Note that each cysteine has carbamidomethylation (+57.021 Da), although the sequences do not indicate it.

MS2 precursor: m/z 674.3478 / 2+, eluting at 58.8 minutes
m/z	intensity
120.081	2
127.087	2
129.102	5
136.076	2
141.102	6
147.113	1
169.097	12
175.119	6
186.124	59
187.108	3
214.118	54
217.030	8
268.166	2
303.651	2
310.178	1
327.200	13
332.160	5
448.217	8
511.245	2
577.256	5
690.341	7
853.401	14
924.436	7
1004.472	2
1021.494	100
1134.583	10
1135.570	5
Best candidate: NVIPAYLESGER
Posterior probability: 99%
Mods: none | Monoisotopic mass: 1346.6830 Da | Precursor mass error: -1.5 ppm | Bond coverage: 8 of 11 | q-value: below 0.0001 | Precursor neutral mass: 1346.681 Da
Explained peaks: 1021.49 (y(9)), 186.12 (a(2)), 214.12 (b(2)), 853.40 (y(7)), 327.20 (b(3)), 169.10 (int. PA), 1134.58 (y(10)), 448.22 (y(4)), 690.34 (y(6)), 924.44 (y(8)), 175.12 (y(1)), 141.10 (int. PA-CO), 577.26 (y(5)), 332.16 (int. PAY), 1004.47 (y(9)-NH3), 136.08 (Imm-Y), 511.25 (y(9) 2+), 310.18 (b(3)-NH3)

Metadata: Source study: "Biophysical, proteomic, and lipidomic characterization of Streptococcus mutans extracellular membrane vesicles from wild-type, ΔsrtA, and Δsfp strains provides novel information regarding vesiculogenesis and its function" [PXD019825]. The analysed material came from Streptococcus mutans serotype C. Protease: trypsin. Spectra were acquired on Q Exactive HF.